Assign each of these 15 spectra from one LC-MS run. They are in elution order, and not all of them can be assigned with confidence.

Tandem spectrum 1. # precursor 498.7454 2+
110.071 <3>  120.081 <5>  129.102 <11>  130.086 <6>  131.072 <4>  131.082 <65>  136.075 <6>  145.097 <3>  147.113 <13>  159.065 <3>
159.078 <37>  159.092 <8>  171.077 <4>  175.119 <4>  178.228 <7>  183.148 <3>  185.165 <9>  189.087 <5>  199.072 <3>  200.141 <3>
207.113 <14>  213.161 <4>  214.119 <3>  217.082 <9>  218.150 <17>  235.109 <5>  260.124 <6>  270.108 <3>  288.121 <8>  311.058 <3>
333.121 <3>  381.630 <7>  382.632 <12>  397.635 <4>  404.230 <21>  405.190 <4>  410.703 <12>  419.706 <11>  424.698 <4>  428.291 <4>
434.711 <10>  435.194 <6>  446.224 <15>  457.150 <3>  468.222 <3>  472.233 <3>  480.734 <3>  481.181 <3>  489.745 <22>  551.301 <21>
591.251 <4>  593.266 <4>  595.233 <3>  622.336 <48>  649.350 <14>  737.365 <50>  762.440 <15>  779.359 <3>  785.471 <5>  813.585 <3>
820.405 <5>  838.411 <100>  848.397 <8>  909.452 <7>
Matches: {"SATDAFWAK": "near certain, 99%"}
Molecular formula: C46H65N11O14; Bond coverage: 8 of 8; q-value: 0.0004; From protein: Prothrombin (F2, P00735); Protein positions: 79-87; Residues whose order the peaks leave open: none
Annotation: y7 = 838.411 | a2 = 131.082 | y6 = 737.365 | y5 = 622.336 | b2 = 159.078 | prec-H2O^2+ = 489.745 | y3 = 404.230 | y4 = 551.301 | y2 = 218.150 | y8-H2O^2+ = 446.224 | y1 = 147.113 | y7-H2O^2+ = 410.703 | y7^2+ = 419.706 | y1-H2O = 129.102 | internal-TD = 217.082 | W immonium = 159.092 | internal-ATD = 288.121 | y8 = 909.452 | y1-NH3 = 130.086 | b3 = 260.124 | internal-TD-CO = 189.087 | y7-H2O = 820.405 | F immonium = 120.081 | internal-AFW = 405.190 | b6 = 593.266 | internal-ATD-H2O = 270.108 | internal-TD-H2O = 199.072 | y2-H2O = 200.141

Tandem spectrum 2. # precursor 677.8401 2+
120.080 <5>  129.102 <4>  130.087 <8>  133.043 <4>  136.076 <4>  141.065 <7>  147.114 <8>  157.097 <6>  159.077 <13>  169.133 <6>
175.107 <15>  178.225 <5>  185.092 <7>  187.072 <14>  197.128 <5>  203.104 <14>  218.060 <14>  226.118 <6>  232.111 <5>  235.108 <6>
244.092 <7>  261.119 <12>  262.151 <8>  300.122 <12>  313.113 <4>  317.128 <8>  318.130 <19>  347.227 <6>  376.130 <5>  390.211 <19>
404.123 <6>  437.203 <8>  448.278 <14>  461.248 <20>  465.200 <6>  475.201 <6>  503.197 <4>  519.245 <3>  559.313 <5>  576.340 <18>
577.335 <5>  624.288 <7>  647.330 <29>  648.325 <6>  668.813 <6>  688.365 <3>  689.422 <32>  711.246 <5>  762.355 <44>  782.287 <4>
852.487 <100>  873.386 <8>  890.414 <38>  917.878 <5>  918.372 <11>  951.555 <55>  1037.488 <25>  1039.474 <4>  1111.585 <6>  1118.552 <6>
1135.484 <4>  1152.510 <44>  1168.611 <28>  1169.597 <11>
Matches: {"GEGC[Carbamidomethyl]VYLQTSLK": "near certain, 99%"}
Molecular formula: C58H95N15O20S; Bond coverage: 9 of 11; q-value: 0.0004; Residues whose order the peaks leave open: G1-E2, S10-L11
Annotation: y7 = 852.487 | y8 = 951.555 | y6 = 689.422 | y10 = 1168.611 | y5 = 576.340 | b2 = 187.072 | y4 = 448.278 | a2 = 159.077 | y1-NH3 = 130.087 | y1 = 147.114 | internal-GC[Carbamidomethyl]V = 317.128 | b3 = 244.092 | y3 = 347.227 | y9 = 1111.585 | b4 = 404.123 | a5 = 475.201 | a4 = 376.130 | y5-NH3 = 559.313 | C(cam) immonium = 133.043 | y1-H2O = 129.102 | Y immonium = 136.076 | b5 = 503.197

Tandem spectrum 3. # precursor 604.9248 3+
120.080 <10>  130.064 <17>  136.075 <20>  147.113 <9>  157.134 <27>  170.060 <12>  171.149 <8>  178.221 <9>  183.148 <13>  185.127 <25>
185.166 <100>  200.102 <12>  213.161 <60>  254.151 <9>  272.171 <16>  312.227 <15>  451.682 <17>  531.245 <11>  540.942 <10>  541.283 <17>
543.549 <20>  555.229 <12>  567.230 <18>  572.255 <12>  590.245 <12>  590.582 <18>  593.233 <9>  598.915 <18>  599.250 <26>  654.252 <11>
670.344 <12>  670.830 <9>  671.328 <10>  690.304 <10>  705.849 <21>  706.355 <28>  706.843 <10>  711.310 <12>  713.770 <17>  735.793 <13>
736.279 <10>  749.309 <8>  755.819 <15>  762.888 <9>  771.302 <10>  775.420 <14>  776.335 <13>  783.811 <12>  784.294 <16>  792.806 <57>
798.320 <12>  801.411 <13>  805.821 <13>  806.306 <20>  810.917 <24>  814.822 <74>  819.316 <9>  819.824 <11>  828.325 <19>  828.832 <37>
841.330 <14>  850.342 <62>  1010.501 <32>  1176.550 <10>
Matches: {"LASAYGATELQDYC[Carbamidomethyl]GR + a calcium ion in place of two protons (+37.947 Da) (site open)": "toss-up, 40%"}
Annotation: y14^2+ = 814.822 | y15^2+ = 850.342 | a2 = 157.134 | prec-NH3^3+ = 599.250 | b2 = 185.127 | y14-NH3^2+ = 806.306 | Y immonium = 136.075 | y14^3+ = 543.549 | prec-H2O^3+ = 598.915 | y15^3+ = 567.230 | y15-H2O^2+ = 841.330 | y12^2+ = 735.793 | y14-H2O^2+ = 805.821 | y4 = 555.229 | y6 = 798.320 | y11^2+ = 654.252 | y13^2+ = 771.302 | b3-H2O = 254.151

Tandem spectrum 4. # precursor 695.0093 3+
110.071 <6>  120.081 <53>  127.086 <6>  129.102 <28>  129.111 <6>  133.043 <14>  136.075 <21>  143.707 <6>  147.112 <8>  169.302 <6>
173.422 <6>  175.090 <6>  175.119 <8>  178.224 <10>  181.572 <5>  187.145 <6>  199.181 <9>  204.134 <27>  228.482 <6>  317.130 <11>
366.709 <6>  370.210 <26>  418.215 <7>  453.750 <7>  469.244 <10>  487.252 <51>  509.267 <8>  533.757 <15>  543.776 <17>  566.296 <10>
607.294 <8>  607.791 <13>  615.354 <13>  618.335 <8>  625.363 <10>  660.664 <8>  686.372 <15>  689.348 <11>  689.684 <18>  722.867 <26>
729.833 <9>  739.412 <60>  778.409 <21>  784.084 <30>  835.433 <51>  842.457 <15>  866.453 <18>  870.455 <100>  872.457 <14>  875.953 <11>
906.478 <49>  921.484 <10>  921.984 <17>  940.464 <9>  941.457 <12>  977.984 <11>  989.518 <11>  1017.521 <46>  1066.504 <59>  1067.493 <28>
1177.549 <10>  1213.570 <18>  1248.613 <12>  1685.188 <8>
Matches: {"[Delta:H(2)C(2)]-IRITDNMFC[Carbamidomethyl]AGYKPGEGK": "toss-up, 60%"}
Annotation: b7 = 870.455 | b6 = 739.412 | y10 = 1066.504 | F immonium = 120.081 | y5 = 487.252 | y8 = 835.433 | y9 = 906.478 | b8 = 1017.521 | y1-H2O = 129.102 | y2 = 204.134 | b6^2+ = 370.210 | Y immonium = 136.075 | y7 = 778.409 | y11 = 1213.570 | a7 = 842.457 | y10^2+ = 533.757 | C(cam) immonium = 133.043 | y6 = 615.354 | b9 = 1177.549 | y5-H2O = 469.244 | b5 = 625.363 | y13^2+ = 729.833 | y11^2+ = 607.294 | y1 = 147.112 | b8^2+ = 509.267 | y8^2+ = 418.215

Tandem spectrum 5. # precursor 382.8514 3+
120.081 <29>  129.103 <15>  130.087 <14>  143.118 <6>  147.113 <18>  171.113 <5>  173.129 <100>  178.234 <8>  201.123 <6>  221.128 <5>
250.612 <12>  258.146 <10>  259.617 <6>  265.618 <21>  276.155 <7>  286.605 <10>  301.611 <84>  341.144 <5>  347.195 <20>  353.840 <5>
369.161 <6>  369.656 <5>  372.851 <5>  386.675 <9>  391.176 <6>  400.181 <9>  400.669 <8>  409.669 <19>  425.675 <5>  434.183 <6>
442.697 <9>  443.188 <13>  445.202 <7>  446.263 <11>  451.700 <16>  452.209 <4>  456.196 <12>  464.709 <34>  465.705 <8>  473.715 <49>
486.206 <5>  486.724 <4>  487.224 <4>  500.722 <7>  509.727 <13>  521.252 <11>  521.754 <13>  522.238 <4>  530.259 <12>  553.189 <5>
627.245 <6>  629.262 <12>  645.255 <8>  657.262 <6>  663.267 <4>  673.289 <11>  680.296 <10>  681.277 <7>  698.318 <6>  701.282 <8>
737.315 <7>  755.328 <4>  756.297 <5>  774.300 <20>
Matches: {"SLFTDVVAEK with a calcium ion in place of two protons (+37.947 Da); the site is not settled": "very likely, 90%"}
From protein: Alpha-2-macroglobulin (A2M, Q7SIH1); Protein positions: 72-81
Annotation: a2 = 173.129 | y8^2+ = 473.715 | y8-H2O^2+ = 464.709 | F immonium = 120.081 | y3 = 347.195 | y1 = 147.113 | y1-H2O = 129.103 | y1-NH3 = 130.087 | y9-H2O^2+ iso1 = 521.754 | y9^2+ = 530.259 | y4 = 446.263 | a6 = 673.289 | y9-H2O^2+ = 521.252 | y2-H2O = 258.146 | y6-H2O = 680.296 | y7^2+ = 400.181 | b6 = 701.282 | y2 = 276.155 | y6-NH3 = 681.277 | y7-H2O^2+ = 391.176 | b2 = 201.123 | internal-VA-CO = 143.118 | y6-NH3^2+ = 341.144 | y9^3+ = 353.840 | internal-VA = 171.113

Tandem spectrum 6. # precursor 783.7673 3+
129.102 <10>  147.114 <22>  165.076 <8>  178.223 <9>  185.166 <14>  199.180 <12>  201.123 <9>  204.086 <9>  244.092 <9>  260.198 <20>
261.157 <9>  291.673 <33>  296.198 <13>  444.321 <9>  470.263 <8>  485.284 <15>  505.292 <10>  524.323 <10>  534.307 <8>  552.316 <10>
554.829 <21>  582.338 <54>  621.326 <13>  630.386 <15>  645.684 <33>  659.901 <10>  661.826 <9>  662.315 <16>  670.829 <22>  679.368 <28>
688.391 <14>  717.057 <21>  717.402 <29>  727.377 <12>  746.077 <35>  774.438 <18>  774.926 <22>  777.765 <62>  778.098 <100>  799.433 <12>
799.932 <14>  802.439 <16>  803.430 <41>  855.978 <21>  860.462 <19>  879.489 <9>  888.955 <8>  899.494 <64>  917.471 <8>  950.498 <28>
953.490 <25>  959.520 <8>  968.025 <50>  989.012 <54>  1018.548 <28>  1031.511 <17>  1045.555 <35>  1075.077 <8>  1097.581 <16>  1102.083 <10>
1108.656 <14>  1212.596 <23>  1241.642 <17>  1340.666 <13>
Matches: {"ISLTHSLTRVPINDGN[Deamidated]GEAILK": "near certain, 98%"}
Molecular formula: C102H173N29O34; Bond coverage: 17 of 21; From protein: Complement C3 (C3, Q2UVX4); Protein positions: 281-302; Residues whose order the peaks leave open: T8-R9, P11-I12, G15-N16, G17-E18
Annotation: prec-NH3^3+ = 778.098 | y17^2+ = 899.494 | prec-H2O^3+ = 777.765 | b19^2+ = 989.012 | y18^2+ = 968.025 | b20^2+ = 1045.555 | y21^3+ = 746.077 | y19^2+ = 1018.548 | y19^3+ = 679.368 | b18^2+ = 953.490 | y1 = 147.114 | y16^2+ = 855.978 | b10^2+ = 554.829 | y2 = 260.198 | b16^2+ = 860.462 | b14^2+ = 774.438 | y10 = 1031.511 | y12 = 1241.642 | y8 = 802.439 | y6 = 630.386 | b10 = 1108.656 | y15^2+ iso1 = 799.932 | b3-H2O = 296.198 | y12^2+ = 621.326 | y15^2+ = 799.433 | b21^2+ = 1102.083 | y1-H2O = 129.102 | b9^2+ = 505.292 | b12^2+ = 659.901 | a5 = 524.323 | b5 = 552.316 | y4 = 444.321 | b2 = 201.123 | b5-H2O = 534.307 | y20^2+ = 1075.077 | y18-NH3^2+ = 959.520 | y9 = 917.471

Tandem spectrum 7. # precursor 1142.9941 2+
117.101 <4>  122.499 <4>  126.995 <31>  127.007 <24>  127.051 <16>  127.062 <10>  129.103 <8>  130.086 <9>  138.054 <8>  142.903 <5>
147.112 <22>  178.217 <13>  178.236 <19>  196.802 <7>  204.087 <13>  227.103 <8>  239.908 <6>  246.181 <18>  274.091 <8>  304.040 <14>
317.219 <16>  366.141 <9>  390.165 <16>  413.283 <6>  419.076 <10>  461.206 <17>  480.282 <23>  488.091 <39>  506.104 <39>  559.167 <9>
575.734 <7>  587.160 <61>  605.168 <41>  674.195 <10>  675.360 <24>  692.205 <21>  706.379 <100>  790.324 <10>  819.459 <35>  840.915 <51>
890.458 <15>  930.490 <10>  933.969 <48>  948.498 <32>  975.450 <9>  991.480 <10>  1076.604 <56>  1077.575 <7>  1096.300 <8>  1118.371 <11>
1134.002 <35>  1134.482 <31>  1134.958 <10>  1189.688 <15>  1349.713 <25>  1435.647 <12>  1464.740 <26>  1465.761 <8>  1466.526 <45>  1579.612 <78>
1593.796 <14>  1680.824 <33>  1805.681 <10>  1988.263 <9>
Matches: {"C[Pyro-carbamidomethyl]C[Carbamidomethyl]DSVSEDC[Carbamidomethyl]IKELPEYAVK": "very likely, 90%"}
Bond coverage: 16 of 18; From protein: Vitamin D-binding protein (GC, Q3MHN5); Protein positions: 265-283; Residues whose order the peaks leave open: C1-C2, P14-E15
Annotation: y6 = 706.379 | b13 = 1579.612 | b5-H2O = 587.160 | y9 = 1076.604 | y14^2+ = 840.915 | y16^2+ = 933.969 | b12 = 1466.526 | b5 = 605.168 | b4 = 506.104 | b4-H2O = 488.091 | prec-H2O^2+ = 1134.002 | y7 = 819.459 | y14 = 1680.824 | y8 = 948.498 | prec-NH3^2+ = 1134.482 | y12 = 1464.740 | y11 = 1349.713 | y11^2+ = 675.360 | y4 = 480.282 | y1 = 147.112 | b6 = 692.205 | y2 = 246.181 | internal-PEYA = 461.206 | y3 = 317.219 | internal-PEY = 390.165 | y15^2+ = 890.458 | y10 = 1189.688 | y13 = 1593.796 | b2 = 304.040 | b3 = 419.076 | y17^2+ = 991.480 | b15 = 1805.681 | y8-H2O = 930.490 | b6-H2O = 674.195 | y1-NH3 = 130.086 | internal-PE = 227.103 | y1-H2O = 129.103 | b9 = 1096.300

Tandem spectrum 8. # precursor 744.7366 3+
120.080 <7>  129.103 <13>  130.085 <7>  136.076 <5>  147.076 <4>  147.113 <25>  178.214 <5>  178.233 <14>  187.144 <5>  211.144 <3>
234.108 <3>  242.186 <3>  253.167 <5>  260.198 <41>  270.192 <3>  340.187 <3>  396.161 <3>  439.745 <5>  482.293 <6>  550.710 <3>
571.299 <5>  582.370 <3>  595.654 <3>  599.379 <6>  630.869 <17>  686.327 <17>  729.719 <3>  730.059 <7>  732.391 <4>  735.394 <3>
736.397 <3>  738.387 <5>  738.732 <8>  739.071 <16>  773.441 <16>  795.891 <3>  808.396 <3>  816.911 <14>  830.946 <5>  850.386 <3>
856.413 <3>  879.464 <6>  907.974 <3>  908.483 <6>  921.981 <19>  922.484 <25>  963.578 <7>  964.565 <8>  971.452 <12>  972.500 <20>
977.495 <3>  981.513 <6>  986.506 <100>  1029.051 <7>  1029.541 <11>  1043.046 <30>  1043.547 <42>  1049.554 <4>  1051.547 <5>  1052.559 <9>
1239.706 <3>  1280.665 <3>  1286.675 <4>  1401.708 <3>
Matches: {"IRWDDGLDQYRLTPLELK isolated at M+1": "very likely, 90%"}
Molecular formula: C101H159N27O30; Bond coverage: 8 of 17; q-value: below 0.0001; Residues whose order the peaks leave open: I1-R2, W3-D4, G6-D8, Q9-T13, P14-L15
Annotation: b16^2+ = 986.506 | b17^2+ iso1 = 1043.547 | y2 = 260.198 | b17^2+ = 1043.046 | b15^2+ iso1 = 922.484 | y1 = 147.113 | y16-H2O^2+ = 972.500 | b15^2+ = 921.981 | b5 = 686.327 | y10^2+ = 630.869 | y13^2+ = 773.441 | prec-NH3^3+ iso1 = 739.071 | b13^2+ = 816.911 | y1-H2O = 129.103 | b8 = 971.452 | prec-NH3^3+ = 738.732 | y1-NH3 = 130.085 | y5 = 599.379 | y15-H2O^2+ = 879.464 | y16^2+ = 981.513 | y14^2+ = 830.946 | b4 = 571.299 | b2-NH3 = 253.167 | Y immonium = 136.076 | prec-H2O^3+ = 738.387 | y2-H2O = 242.186 | internal-PLE = 340.187 | b16-H2O^2+ = 977.495 | internal-PL = 211.144 | b13-NH3^2+ = 808.396 | b2 = 270.192

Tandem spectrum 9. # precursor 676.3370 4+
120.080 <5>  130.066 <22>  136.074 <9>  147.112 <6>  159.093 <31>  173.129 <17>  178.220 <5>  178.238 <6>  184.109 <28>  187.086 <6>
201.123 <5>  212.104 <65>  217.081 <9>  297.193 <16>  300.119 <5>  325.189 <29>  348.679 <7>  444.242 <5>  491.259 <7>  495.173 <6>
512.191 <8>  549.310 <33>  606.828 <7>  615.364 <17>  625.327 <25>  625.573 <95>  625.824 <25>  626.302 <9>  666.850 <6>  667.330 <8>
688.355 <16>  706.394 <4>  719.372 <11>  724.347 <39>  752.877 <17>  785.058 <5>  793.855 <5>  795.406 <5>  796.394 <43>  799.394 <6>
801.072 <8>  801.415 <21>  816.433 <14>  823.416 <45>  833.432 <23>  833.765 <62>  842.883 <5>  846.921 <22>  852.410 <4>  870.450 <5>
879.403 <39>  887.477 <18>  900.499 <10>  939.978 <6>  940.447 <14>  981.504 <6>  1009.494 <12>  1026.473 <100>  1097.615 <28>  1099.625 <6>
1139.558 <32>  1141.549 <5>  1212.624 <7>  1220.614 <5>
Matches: {"DMQHLVVWTSEYDPLASNPGWKK isolated at M+1": "near certain, 99%"}
Molecular formula: C123H181N31O36S; Bond coverage: 13 of 22; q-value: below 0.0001; From protein: Neuroendocrine convertase 1 (Pcsk1, P63239); Protein positions: 406-428; Residues whose order the peaks leave open: D1-H4, L5-V6, P14-L15, S17-N18, P19-K22
Annotation: b7 = 823.416 | y14^2+ = 796.394 | b6 = 724.347 | y10^2+ = 549.310 | W immonium = 159.093 | y10 = 1097.615 | y15^2+ = 846.921 | y8 = 887.477 | y5 = 615.364 | y13^2+ = 752.877 | y12^2+ = 688.355 | y7 = 816.433 | b8 = 1009.494 | Y immonium = 136.074 | b4 = 512.191 | y11^2+ = 606.828 | y1 = 147.112 | a8 = 981.504 | internal-SEYD = 495.173 | y8^2+ = 444.242 | b13-H2O^2+ = 793.855 | y8-NH3 = 870.450 | b22^3+ = 852.410

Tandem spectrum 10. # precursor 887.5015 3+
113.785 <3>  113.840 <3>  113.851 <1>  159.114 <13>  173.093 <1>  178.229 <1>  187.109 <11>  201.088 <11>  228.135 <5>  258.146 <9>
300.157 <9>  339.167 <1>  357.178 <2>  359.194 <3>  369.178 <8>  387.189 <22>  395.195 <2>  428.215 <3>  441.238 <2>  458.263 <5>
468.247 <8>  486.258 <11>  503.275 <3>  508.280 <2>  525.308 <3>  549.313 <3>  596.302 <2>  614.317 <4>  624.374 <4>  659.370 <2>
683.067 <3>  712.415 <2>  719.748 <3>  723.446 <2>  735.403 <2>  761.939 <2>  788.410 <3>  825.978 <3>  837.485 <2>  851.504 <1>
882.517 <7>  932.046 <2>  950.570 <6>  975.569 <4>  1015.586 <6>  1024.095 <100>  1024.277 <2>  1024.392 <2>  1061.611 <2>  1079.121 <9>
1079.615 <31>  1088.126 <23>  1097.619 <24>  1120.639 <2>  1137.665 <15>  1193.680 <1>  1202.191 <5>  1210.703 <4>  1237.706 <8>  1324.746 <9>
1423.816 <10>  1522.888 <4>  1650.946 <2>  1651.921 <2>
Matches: {"SVAEVQPSVLQVVNLPLVERPVC[Carbamidomethyl]K": "near certain, 99%"}
Molecular formula: C118H202N32O35S; Bond coverage: 17 of 23; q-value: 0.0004; From protein: Prothrombin (F2, P00735); Protein positions: 517-540; Residues whose order the peaks leave open: S1-V2, P16-V18, P21-K24
Annotation: y18^2+ = 1024.095 | b20^2+ = 1079.615 | y9 = 1097.619 | y19^2+ = 1088.126 | b4 = 387.189 | y20^2+ = 1137.665 | a2 = 159.114 | internal-AE = 201.088 | b2 = 187.109 | b5 = 486.258 | y12 = 1423.816 | b3 = 258.146 | y19-H2O^2+ = 1079.121 | internal-VAE = 300.157 | y11 = 1324.746 | y22^2+ = 1237.706 | b5-H2O = 468.247 | b4-H2O = 369.178 | y15^2+ = 882.517 | y18-NH3^2+ = 1015.586 | internal-VQ = 228.135 | y21^2+ = 1202.191 | a5 = 458.263 | internal-PSVLQV = 624.374 | y10 = 1210.703 | b6 = 614.317 | y13 = 1522.888 | y17^2+ = 975.569 | y14^2+ = 825.978 | a4 = 359.194 | internal-PSVLQ = 525.308 | internal-AEVQ = 428.215 | y9^2+ = 549.313 | y6 = 788.410 | y5 = 659.370 | y14 = 1650.946 | b6-H2O = 596.302 | y12^2+ = 712.415 | y16^2+ = 932.046 | y13^2+ = 761.939 | internal-EVQ = 357.178 | internal-EVQ-H2O = 339.167 | internal-AE-CO = 173.093 | y10-NH3 = 1193.680

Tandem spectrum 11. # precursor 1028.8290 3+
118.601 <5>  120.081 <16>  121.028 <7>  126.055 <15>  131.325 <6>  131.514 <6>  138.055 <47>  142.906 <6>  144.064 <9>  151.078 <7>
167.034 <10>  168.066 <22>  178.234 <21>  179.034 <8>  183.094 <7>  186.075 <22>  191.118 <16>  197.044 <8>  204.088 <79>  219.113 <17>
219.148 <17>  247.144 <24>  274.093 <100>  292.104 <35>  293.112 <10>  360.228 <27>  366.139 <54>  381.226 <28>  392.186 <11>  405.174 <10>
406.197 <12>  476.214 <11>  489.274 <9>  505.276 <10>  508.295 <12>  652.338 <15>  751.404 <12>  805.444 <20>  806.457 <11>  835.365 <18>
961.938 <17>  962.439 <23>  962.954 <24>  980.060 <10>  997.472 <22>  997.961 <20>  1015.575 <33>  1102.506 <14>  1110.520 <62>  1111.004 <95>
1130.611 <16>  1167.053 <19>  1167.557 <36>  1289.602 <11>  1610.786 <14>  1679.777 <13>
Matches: {"VFLYEVLPEAPFFLEC[Carbamidomethyl]N[Deamidated]SFTSPDPHK": "likely, 70%"}
Annotation: y19^2+ = 1111.004 | y20^2+ = 1167.557 | y3 = 381.226 | b3 = 360.228 | b2 = 247.144 | y16^2+ = 962.439 | y9-H2O = 997.472 | y17^2+ = 997.961 | a2 = 219.148 | F immonium = 120.081 | y3^2+ = 191.118 | b5 = 652.338 | y19-NH3^2+ = 1102.506 | y14 = 1679.777 | internal-LYE = 406.197 | b6 = 751.404 | internal-YEV = 392.186 | b4-H2O = 505.276

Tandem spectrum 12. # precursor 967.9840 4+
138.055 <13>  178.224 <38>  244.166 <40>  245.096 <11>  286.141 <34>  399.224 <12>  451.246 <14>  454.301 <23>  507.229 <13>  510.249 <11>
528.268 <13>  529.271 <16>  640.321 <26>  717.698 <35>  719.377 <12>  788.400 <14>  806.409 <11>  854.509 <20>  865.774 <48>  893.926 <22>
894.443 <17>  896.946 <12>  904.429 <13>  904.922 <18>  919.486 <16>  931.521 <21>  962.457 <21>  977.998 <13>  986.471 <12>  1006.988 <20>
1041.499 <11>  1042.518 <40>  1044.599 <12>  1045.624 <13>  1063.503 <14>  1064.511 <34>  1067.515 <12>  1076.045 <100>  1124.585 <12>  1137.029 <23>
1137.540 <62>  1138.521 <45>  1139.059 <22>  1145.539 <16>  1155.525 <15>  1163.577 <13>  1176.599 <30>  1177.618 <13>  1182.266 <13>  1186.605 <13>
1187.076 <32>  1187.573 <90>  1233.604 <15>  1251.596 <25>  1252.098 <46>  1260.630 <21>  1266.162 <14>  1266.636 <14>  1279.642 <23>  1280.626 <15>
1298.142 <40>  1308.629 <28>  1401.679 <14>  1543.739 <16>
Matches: {"HLEEPLSLQELDTSSGVLLPFFDPDTNIVYLC[Carbamidomethyl]GK + a sodium ion in place of a proton (+21.982 Da) (site open)": "toss-up, 40%"}
Annotation: b10 = 1176.599 | y5 = 640.321 | y11 = 1279.642 | y20^2+ = 1139.059 | y15^2+ iso1 = 904.922 | b8 = 919.486 | b7-H2O = 788.400 | b25^2+ = 1401.679 | b8-H2O^2+ = 451.246 | y15^2+ = 904.429 | b6 = 719.377 | b7 = 806.409

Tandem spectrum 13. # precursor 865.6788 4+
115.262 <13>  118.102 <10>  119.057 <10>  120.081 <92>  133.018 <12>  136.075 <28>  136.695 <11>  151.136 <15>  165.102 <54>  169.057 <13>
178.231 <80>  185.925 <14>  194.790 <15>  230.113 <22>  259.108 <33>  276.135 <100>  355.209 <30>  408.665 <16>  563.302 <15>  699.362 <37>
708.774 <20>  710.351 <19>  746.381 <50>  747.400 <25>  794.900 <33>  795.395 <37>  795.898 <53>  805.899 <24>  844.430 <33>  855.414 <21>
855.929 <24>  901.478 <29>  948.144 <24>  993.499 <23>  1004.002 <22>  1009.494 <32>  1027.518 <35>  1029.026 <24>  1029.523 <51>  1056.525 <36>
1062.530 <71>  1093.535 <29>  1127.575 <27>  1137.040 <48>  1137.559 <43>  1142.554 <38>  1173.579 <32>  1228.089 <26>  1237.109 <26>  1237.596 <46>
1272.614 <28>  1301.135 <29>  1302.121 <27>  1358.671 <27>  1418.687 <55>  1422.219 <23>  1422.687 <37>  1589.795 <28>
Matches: {"FQSAAIGALQEASEAYLVGLFEDTNLC[Carbamidomethyl]AIHAK, carrying a sodium ion in place of a proton (+21.982 Da) at an undetermined site": "very likely, 90%"}
Annotation: b2 = 276.135 | F immonium = 120.081 | y18^2+ iso1 = 1029.523 | b8 = 746.381 | y20^2+ = 1137.040 | y10 = 1142.554 | y6 = 699.362 | y9 = 1027.518 | b2-NH3 = 259.108 | y28^3+ = 1009.494 | y3 = 355.209 | y23^2+ = 1301.135 | y19^2+ = 1093.535 | Y immonium = 136.075 | y22-H2O^2+ = 1228.089 | y22^2+ = 1237.109 | y18^2+ = 1029.026 | y26^3+ = 948.144 | y14^2+ = 805.899 | y17^2+ = 993.499 | internal-SAA = 230.113 | y15^2+ = 855.414

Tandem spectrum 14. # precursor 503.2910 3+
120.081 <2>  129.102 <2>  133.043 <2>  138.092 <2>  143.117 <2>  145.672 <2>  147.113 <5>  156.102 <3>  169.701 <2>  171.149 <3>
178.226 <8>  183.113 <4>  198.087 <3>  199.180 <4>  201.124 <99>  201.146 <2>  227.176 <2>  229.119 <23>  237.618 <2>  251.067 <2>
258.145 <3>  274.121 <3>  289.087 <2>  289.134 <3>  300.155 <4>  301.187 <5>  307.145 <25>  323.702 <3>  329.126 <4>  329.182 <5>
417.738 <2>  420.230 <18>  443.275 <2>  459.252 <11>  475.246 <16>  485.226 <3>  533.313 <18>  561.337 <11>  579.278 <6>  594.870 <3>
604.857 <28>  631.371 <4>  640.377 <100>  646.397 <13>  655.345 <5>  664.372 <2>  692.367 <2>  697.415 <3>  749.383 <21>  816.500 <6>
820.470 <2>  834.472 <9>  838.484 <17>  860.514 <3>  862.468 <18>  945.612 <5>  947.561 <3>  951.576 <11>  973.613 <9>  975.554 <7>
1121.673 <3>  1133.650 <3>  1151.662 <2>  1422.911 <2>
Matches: unknown

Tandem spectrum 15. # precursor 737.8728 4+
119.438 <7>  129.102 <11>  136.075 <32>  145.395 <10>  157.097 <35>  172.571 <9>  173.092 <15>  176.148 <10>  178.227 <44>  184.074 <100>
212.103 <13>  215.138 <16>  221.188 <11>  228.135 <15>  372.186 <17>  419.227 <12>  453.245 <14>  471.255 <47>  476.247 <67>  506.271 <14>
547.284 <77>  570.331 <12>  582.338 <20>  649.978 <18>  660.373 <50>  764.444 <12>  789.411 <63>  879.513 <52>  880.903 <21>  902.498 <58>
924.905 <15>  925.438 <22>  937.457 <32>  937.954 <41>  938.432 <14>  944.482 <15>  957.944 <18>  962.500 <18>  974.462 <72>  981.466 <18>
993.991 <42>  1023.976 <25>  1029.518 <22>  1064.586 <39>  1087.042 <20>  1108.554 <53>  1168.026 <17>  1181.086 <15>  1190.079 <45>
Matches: {"VGATAAVYSAAILEYLTAEVLELAGNASK + an iron(III) ion in place of three protons (+52.911 Da) (site open)": "very likely, 90%"}
Annotation: y6 = 547.284 | y5 = 476.247 | y8 = 789.411 | y9 = 902.498 | y21^2+ = 1108.554 | y7 = 660.373 | b6 = 471.255 | y22^2+ = 1190.079 | y18^2+ = 993.991 | y17^2+ iso1 = 937.954 | b2 = 157.097 | y17^2+ = 937.457 | Y immonium = 136.075 | y19^2+ = 1029.518 | y16^2+ = 880.903 | b11 = 962.500 | internal-LT = 215.138 | y22-H2O^2+ = 1181.086 | b3 = 228.135 | internal-AT = 173.092 | b11-H2O = 944.482 | b6-H2O = 453.245 | b7 = 570.331 | y4 = 419.227 | a2 = 129.102

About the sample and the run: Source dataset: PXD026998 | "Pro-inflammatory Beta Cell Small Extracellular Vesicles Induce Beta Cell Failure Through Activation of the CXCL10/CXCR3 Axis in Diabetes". The sample is from Mus musculus. The sample: strain: MIN6; material: small extracellular vesicles from beta cells; treatment: pro-inflammatory cytokines. Digestion was done with trypsin. The fragmentation method was HCD, and the measurements were made on Orbitrap Fusion Lumos.